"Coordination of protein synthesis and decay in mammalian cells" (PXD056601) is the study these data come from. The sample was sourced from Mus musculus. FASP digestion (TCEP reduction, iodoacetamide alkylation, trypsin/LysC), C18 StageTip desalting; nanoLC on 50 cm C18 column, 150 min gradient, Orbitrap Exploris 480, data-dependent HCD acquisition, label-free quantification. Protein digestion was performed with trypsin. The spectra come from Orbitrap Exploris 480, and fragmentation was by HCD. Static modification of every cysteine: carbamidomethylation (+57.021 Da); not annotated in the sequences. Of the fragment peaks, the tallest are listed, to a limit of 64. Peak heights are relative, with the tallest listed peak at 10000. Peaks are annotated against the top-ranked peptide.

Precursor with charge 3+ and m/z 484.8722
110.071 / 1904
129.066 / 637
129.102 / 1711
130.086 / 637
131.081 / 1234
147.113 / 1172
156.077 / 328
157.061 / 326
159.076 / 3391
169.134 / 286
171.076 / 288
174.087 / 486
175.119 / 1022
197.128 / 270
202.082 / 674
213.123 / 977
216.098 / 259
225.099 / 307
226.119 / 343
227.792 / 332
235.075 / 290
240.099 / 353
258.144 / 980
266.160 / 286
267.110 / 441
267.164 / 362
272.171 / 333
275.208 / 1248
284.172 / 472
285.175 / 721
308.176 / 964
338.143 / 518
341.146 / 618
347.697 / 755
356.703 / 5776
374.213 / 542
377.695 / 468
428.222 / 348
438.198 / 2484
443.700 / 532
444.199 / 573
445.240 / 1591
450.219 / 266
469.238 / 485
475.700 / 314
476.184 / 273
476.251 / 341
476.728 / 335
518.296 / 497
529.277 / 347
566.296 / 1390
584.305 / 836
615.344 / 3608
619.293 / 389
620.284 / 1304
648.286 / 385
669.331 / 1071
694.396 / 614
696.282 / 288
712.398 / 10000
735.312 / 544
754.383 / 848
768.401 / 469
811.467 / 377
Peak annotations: 175.12 y1 +R | 374.21 y3 +AQ | 619.29 y6 +GGM
Interpretation: GDKDESSDGGMAQR [0.60]